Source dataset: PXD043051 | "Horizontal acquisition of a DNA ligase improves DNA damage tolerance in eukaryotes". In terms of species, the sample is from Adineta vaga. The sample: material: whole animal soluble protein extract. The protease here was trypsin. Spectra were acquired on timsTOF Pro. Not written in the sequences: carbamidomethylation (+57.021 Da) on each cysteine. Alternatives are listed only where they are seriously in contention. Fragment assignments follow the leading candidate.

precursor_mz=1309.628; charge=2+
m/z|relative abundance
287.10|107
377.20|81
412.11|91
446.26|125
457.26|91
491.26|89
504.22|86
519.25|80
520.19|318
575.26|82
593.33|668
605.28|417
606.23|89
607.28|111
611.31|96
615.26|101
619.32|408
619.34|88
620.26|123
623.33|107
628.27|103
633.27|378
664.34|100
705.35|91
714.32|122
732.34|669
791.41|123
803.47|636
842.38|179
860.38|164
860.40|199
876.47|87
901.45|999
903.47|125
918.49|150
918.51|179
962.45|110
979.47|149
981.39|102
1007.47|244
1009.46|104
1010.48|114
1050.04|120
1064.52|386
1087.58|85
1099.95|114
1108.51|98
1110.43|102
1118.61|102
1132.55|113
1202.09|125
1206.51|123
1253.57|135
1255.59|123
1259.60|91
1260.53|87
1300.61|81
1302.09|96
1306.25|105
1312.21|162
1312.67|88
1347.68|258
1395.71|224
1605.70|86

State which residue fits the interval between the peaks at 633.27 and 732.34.
The step is 99.07; valine (V) has residue mass 99.07 and matches it.

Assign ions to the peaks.
y4 (446.26); y5 (593.33); y7 (803.47); y8 (918.49); y10 (1118.61); y13 (1347.68); y19++ (1050.04); b5 (520.19); b6 (633.27); b7 (732.34); b8 (860.40); b9 (1007.47); b10 (1108.51); b6-H2O (615.26); b7-H2O (714.32); b8-H2O (842.38); b11-H2O (1253.57); a6 (605.28); a9 (979.47); precursor-H2O++ (1300.61)

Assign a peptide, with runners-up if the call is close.
  TSTDDIVQFTYGGDSLDPIFLEGK 99%

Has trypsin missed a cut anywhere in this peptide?
None.

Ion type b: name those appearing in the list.
b5, b6, b7, b8, b9 and b10.

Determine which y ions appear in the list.
y4, y5, y7, y8, y10, y13 and y19.